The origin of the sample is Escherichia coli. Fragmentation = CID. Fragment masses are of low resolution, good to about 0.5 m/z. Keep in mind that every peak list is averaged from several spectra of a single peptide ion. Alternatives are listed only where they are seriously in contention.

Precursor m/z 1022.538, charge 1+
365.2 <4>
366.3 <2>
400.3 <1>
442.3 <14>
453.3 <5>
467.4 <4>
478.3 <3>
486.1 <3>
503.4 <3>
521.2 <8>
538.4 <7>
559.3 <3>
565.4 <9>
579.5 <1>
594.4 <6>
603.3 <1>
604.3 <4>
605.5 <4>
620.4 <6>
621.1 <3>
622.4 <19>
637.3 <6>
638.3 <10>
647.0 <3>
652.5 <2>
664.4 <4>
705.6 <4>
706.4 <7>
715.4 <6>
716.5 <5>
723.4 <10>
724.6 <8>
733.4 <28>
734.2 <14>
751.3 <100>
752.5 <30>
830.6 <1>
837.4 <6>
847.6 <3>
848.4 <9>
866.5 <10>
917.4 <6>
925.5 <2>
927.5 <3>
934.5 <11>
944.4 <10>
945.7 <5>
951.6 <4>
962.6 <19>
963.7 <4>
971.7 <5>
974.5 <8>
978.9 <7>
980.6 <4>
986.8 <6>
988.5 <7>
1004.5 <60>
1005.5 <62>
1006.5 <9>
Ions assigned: 622.4 b6; 751.3 b7; 848.4 b8; 934.5 y8-NH3; 733.4 b7-H2O; 723.4 a7; 1004.5 precursor-H2O; 1005.5 precursor-NH3
Peptide: ANISVHEPR 0.99
Mods: none
Elemental formula: C43H71N15O14
Calculated monoisotopic mass: 1021.5305 Da
Share of listed intensity explained: 49%